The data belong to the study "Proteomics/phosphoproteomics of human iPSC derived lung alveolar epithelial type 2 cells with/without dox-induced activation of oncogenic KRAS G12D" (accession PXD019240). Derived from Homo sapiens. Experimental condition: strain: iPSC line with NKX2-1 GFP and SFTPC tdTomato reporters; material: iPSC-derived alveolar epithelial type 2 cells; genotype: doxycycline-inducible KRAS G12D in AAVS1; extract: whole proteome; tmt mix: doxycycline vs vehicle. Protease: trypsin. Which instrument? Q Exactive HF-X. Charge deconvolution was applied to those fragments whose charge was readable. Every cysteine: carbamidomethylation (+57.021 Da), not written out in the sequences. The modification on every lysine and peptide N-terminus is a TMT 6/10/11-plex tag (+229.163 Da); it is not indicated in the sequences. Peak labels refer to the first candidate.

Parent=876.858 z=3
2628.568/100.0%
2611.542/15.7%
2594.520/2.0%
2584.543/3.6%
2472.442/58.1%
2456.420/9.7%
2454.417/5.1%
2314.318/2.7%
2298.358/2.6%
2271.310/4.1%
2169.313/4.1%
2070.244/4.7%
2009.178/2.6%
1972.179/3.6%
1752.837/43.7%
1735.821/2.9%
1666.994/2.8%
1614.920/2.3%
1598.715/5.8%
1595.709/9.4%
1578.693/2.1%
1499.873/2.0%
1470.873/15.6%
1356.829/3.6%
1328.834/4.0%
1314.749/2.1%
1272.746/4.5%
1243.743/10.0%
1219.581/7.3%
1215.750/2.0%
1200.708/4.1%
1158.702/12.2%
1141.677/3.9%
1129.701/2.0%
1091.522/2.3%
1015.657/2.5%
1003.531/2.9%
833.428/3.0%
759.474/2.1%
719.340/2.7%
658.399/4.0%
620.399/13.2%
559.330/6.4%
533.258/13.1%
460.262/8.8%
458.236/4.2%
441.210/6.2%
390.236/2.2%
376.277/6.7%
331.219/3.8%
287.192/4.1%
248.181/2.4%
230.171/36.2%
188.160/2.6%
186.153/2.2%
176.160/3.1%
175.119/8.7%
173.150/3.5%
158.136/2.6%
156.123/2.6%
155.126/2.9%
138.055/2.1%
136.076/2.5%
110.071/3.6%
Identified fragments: 2628.568 (p+); 230.171 (whole tag); 1470.873 (b9+); 620.399 (y3+); 1158.702 (y7+); 1243.743 (b7+); 460.262 (b2+); 376.277 (y1+); 559.330 (b3+); 2070.244 (y13+); 1272.746 (y8+); 2169.313 (y14+); 658.399 (b4+); 1328.834 (a8+); 1141.677 (y7-NH3+); 331.219 (b1+); 1356.829 (b8+); 1666.994 (b11+); 2009.178 (b13+); 2298.358 (y15+); 1015.657 (b5+); 759.474 (y4-NH3+); 1215.750 (a7+); 1499.873 (y10+); 1129.701 (b6+)
Interpretation: TEVVKNNLNPVWRPFK
Conf.: very high, 99%
Explained intensity: 50% | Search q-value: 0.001 | Protein match: Copine-3 (CPNE3, O75131) | Protein's organism: Homo sapiens | Order not fixed by the main ion series: P10-V11, W12-R13, P14-F15